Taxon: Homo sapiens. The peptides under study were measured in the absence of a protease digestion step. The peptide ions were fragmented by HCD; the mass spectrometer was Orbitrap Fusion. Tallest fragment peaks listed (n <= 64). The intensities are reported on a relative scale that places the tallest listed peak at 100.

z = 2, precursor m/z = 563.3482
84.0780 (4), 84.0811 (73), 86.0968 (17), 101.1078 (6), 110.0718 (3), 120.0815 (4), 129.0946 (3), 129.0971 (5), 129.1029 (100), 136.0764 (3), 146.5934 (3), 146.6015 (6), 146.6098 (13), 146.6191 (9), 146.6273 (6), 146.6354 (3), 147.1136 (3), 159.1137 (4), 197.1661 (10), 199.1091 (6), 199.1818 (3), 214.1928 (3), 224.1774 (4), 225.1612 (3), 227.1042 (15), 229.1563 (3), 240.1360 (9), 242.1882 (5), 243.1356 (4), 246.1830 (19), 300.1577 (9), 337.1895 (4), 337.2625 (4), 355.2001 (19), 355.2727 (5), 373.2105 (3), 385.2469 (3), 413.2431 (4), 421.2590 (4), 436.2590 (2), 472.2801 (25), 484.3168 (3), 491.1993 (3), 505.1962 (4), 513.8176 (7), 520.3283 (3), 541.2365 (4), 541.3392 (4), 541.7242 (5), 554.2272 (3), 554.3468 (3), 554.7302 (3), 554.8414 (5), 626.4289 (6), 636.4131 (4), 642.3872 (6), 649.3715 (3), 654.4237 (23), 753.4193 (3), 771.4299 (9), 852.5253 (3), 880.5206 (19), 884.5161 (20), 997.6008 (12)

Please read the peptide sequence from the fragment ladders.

Precursor m/z 563.3482, charge 2+, neutral mass 1124.682 Da.

For the y series, read from the C-terminus and start from water plus a proton (19.018):
y2 246.1830: +227.1652 = a gap that may be K + V (this step gives no order)
y4 472.2801: +226.0971 = a gap that may be E + P (this step gives no order)
y6 642.3872: +170.1071 = a gap that may be A + V, or G + L/I (this step gives no order)
y7 771.4299: +129.0427 = E
y8 884.5161: +113.0862 = L/I
y9 997.6008: +113.0847 = L/I
MH+ exceeds the last y ion by 128.09, corresponding to K

We read the b series from the N-terminus, starting from a proton (1.007):
b2 242.1882: +241.1809 = a gap that may be K + L/I (this step gives no order)
b3 355.2727: +113.0845 = L/I
b4 484.3168: +129.0441 = E
b5 541.3392: +57.0224 = G
b6 654.4237: +113.0845 = L/I
b8 880.5206: +226.0969 = a gap that may be E + P (this step gives no order)
Subtracting water and the last b ion from MH+: 227.16 = a gap that may be A + R, or K + V (this step gives no order)

That gives KLLEGL[gap 226.0969][gap 227.1652]; these steps do not settle the rest. Mass does not tell L from I, so L stands for either.

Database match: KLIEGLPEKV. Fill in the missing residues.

226.0969 Da is PE, whose residues add up to 226.095.
227.1652 Da is KV, whose residues add up to 227.163.
Peptide mass: 1124.681 Da (calculated).

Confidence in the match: very strong, 99%
Fragment matches: K-NH3 immonium 84.08; L/I immonium 86.10; a1+ 101.11; a2+ 214.19; b2-H2O+ 224.18; b2-NH3+ 225.16; y2-NH3+ 229.16; b2+ 242.19; y2+ 246.18; int IEG 300.16; int PEK-H2O 337.19; b3-H2O+ 337.26; int PEK 355.20; b3+ 355.27; int LIEG 413.24; y4+ 472.28; b4+ 484.32; b5+ 541.34; precursor-H2O++ 554.35; precursor-NH3++ 554.84; a6+ 626.43; b6-H2O+ 636.41; y6+ 642.39; b6+ 654.42; y7-H2O+ 753.42; y7+ 771.43; a8+ 852.53; b8+ 880.52; y8+ 884.52; y9+ 997.60